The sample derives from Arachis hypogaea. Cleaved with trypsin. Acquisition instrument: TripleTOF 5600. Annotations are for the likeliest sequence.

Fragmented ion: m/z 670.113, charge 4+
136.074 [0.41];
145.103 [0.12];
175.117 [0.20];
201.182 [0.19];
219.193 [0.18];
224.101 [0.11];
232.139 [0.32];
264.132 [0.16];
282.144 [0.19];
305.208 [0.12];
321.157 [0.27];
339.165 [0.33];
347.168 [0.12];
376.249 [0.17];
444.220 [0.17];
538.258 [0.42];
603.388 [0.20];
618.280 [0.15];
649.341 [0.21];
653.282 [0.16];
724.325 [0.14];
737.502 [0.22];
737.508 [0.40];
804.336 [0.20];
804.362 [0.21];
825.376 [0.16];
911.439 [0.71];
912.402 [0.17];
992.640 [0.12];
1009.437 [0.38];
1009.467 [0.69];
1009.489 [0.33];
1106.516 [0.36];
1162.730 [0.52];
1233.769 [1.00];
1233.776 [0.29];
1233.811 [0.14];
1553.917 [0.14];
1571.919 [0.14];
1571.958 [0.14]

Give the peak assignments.
- 136.074: imm Y
- 175.117: y1
- 264.132: int(PPS-H2O)
- 282.144: int(PPS)
- 339.165: int(PPSG)
- 538.258: y4
- 653.282: y5
- 724.325: y6
- 737.508: b1
- 825.376: y7
- 912.402: y8
- 992.640: b4
- 1009.467: y9
- 1106.516: y10
- 1162.730: b6
- 1233.776: b7
- 1553.917: b11-H2O
- 1571.919: b11

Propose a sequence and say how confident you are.
(+304.21)-K(+304.21)PTGLGAPPSGPPSTADAYER 0.99

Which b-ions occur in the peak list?
b1, b4, b6, b7 and b11.

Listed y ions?
y1, y4, y5, y6, y7, y8, y9 and y10.

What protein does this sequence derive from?
Coatomer subunit gamma (Ahy_A03g016545, A0A445E3K4), residues 605 to 625 (not unique: other genes encoding it, 1).